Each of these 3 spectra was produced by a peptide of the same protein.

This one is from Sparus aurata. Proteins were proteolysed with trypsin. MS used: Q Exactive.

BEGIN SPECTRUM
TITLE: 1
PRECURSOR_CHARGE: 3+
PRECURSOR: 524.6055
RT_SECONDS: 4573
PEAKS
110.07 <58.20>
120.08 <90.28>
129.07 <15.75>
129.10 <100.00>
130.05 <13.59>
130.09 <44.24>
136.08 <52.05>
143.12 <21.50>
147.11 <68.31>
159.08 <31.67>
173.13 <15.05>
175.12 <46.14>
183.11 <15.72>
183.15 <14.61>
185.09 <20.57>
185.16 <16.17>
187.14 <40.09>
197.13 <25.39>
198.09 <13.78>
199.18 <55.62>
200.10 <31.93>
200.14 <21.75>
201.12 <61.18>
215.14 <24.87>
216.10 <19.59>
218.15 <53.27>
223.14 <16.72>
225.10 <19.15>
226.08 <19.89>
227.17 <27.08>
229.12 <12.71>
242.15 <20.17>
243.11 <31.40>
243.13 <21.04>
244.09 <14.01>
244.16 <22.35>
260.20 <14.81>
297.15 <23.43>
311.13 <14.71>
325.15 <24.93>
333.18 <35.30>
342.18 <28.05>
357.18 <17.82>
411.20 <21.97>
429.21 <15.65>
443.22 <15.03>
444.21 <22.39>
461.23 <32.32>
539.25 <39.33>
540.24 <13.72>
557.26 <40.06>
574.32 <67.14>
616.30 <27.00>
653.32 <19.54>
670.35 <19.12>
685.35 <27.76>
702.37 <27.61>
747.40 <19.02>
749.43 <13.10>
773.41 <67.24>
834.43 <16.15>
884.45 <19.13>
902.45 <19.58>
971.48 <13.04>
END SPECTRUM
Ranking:
1) QNVSQLEAQLQDAK [high, 99%]
Fragment assignments: 129.10 is y1-18 | 147.11 is y1 | 773.41 is y7 | 574.32 is y5 | 201.12 is y2-17 | 218.15 is y2 | 130.09 is y1-17 | 557.26 is b5 | 539.25 is b5-18 | 333.18 is y3 | 461.23 is y4 | 200.10 is int. AQ | 243.11 is b2 | 342.18 is b3 | 685.35 is y6-17 | 702.37 is y6 | 325.15 is b3-17 | 215.14 is int. LE-28 | 444.21 is y4-17 | 411.20 is b4-18 | 200.14 is y2-18 | 243.13 is int. LE | 242.15 is int. QL | 226.08 is b2-17 | 216.10 is int. SQ | 902.45 is y8 | 653.32 is b6-17 | 225.10 is b2-18 | 884.45 is y8-18 | 670.35 is b6 | 357.18 is int. LQD | 429.21 is b4 | 443.22 is y4-18 | 244.09 is int. QD | 198.09 is int. SQ-18 | 540.24 is b5-17

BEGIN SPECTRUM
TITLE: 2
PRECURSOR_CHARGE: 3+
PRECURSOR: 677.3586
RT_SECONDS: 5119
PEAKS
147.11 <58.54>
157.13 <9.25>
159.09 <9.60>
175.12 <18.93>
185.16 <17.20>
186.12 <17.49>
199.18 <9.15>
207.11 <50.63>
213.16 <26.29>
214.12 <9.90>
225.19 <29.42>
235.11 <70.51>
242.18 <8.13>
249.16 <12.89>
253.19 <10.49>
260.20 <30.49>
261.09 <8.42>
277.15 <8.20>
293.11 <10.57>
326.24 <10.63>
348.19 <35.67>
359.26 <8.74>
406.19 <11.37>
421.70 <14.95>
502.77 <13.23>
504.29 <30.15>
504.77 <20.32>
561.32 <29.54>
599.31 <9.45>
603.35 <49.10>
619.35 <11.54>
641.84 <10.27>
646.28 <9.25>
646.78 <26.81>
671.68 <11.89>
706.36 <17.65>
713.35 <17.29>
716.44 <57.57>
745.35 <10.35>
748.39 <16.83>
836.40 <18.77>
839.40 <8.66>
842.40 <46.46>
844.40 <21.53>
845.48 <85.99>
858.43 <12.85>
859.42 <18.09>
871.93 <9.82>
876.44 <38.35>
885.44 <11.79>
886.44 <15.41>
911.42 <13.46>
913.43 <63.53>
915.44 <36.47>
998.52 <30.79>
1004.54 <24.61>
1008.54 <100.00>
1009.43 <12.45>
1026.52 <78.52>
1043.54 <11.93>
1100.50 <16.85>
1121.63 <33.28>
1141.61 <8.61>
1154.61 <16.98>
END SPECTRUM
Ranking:
1) ALREENEALKQEMEVIK [high, 99%]
Fragment assignments: 1026.52 is b9 | 913.43 is b8 | 147.11 is y1 | 842.40 is b7 | 876.44 is y7 | 998.52 is a9 | 260.20 is y2 | 1004.54 is y8 | 836.40 is b14^2 | 859.42 is y7-17 | 706.36 is b12^2 | 713.35 is b6 | 1154.61 is b10 | 748.39 is y6 | 421.70 is b7^2 | 502.77 is y8^2 | 858.43 is y7-18 | 671.68 is precursor-17^3 | 885.44 is a8 | 619.35 is y5 | 641.84 is b11^2 | 599.31 is b5 | 157.13 is a2 | 359.26 is y3 | 242.18 is y2-18

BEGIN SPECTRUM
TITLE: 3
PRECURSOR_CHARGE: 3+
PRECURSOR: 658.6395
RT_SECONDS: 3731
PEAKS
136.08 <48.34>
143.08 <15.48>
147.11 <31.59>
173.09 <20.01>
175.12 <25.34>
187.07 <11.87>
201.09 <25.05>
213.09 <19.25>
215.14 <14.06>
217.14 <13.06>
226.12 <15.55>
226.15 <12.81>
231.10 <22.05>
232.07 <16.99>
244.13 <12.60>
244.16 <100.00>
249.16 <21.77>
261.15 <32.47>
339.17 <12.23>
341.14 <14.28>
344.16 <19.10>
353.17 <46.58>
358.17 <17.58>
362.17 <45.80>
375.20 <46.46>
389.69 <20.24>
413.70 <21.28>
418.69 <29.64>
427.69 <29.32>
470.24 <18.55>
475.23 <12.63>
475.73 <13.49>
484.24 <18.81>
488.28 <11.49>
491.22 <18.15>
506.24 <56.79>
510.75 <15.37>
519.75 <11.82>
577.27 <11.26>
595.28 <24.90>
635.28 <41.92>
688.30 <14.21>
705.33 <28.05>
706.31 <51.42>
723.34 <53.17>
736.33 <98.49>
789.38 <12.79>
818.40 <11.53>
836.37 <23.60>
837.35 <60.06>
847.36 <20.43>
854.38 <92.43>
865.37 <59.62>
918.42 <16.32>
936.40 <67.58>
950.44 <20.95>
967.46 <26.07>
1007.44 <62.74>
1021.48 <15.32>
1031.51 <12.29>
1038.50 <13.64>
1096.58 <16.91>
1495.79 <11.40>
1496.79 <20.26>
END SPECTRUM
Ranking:
1) QELHSQMLAAETEMNNK [high, 99%]
Fragment assignments: 736.33 is y6 | 854.38 is b7 | 936.40 is y8 | 1007.44 is y9 | 837.35 is b7-17 | 865.37 is y7 | 506.24 is y4 | 723.34 is b6 | 706.31 is b6-17 | 353.17 is b6-18^2 | 375.20 is y3 | 362.17 is b6^2 | 635.28 is y5 | 261.15 is y2 | 147.11 is y1 | 418.69 is b7-18^2 | 427.69 is b7^2 | 705.33 is b6-18 | 967.46 is b8 | 201.09 is int. AE | 595.28 is b5 | 836.37 is b7-18 | 231.10 is int. ET | 950.44 is b8-17 | 847.36 is y7-18 | 173.09 is int. AE-28 | 213.09 is int. ET-18 | 484.24 is b8^2 | 491.22 is b4-17 | 358.17 is y3-17 | 143.08 is int. AA | 510.75 is b9-18^2 | 1021.48 is b9-17 | 1038.50 is b9 | 475.73 is b8-17^2 | 475.23 is b8-18^2 | 244.13 is y2-17 | 519.75 is b9^2 | 577.27 is b5-18

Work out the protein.
Kinectin 1 (KTN1, A0A671USX8).

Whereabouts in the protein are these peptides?
QNVSQLEAQLQDAK (525-538), QELHSQMLAAETEMNNK (563-579), ALREENEALKQEMEVIK (758-774).

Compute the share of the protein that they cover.
48 of the 1271 residues, or 4%.